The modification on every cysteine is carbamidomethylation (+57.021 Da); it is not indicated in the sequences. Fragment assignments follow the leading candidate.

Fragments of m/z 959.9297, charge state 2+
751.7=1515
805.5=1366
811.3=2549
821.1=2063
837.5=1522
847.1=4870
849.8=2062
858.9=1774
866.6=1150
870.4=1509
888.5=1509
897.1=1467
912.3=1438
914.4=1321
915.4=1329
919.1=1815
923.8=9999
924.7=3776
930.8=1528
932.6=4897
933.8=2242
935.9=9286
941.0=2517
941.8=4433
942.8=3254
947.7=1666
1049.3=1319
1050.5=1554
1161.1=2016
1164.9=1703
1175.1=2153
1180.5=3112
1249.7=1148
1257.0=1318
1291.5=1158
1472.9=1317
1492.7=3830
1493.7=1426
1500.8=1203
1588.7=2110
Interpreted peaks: {"y7": 805.5, "y15^2": 811.3, "y16^2": 847.1, "b9": 870.4, "y9": 1049.3, "y14": 1492.7, "y14+i": 1493.7}
Possible sequences:
1) LIAEGAGEEDEDADSELR | very likely, 90%
Modified residues: none | Elemental formula: C77H123N21O36 | Calculated mass: 1917.8440 Da | Error: +0.5 ppm | Backbone bonds with an ion: 5 of 17 | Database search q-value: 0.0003 | Source protein: AP-4 complex subunit epsilon (KP509_09G002800, A0A8T2U1Q9) | Organism: Ceratopteris richardii | Precursor neutral mass: 1917.845 Da | Order not fixed by the main ion series: G5-E9, D10-E11, D12-R18

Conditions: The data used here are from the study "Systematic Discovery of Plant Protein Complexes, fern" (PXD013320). This sample is of Ceratopteris richardii origin. Frozen fronds powdered, extracted in Tris/NaCl/NP40 buffer, fractionated by SEC (BioSep SEC-s4000), SP3 bead digestion with trypsin, C18 desalting, Orbitrap Fusion data-dependent CID, 75 min gradient. Recorded for this sample: run type: fraction series; material: frond extract; extract: native extract, size exclusion chromatography. The protease here was trypsin. MS instrument: Orbitrap Fusion. Fragments were measured at unit resolution, so match them within 0.5 m/z.